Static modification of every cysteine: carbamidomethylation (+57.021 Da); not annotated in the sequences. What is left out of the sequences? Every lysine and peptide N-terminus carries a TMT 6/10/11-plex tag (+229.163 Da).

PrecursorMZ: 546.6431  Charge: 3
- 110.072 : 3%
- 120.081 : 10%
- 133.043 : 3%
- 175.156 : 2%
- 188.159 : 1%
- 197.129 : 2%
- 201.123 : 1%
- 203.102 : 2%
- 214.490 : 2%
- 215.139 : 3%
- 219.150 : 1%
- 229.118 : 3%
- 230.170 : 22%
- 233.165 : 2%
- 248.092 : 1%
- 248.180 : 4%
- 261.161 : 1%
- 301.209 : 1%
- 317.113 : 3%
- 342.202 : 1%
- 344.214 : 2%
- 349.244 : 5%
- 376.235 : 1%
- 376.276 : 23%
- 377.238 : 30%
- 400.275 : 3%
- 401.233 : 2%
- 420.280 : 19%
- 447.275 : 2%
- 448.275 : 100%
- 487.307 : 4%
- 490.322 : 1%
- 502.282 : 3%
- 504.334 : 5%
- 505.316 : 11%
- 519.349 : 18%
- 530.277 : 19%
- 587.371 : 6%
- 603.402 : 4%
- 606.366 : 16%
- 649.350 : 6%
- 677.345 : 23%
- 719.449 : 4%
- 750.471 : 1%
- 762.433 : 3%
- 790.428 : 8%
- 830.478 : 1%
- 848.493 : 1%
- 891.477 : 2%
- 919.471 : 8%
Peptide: NGEFIEITEK 0.99
Calculated mass: 1636.9078 Da
Mass error: -0.2 ppm
Bonds covered: 9 of 9
Observed mass: 1636.907 Da
Stretches of unproven order: none
Matched peaks: 376.276 y1; 505.316 y2; 606.366 y3; 719.449 y4; 848.493 y5; 344.214 b1; 401.233 b2; 530.277 b3; 677.345 b4; 790.428 b5; 919.471 b6; 487.307 y2-H2O; 830.478 y5-H2O; 502.282 a3; 649.350 a4; 762.433 a5; 891.477 a6; 120.081 F immonium; 230.170 whole tag

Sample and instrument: enzyme=trypsin.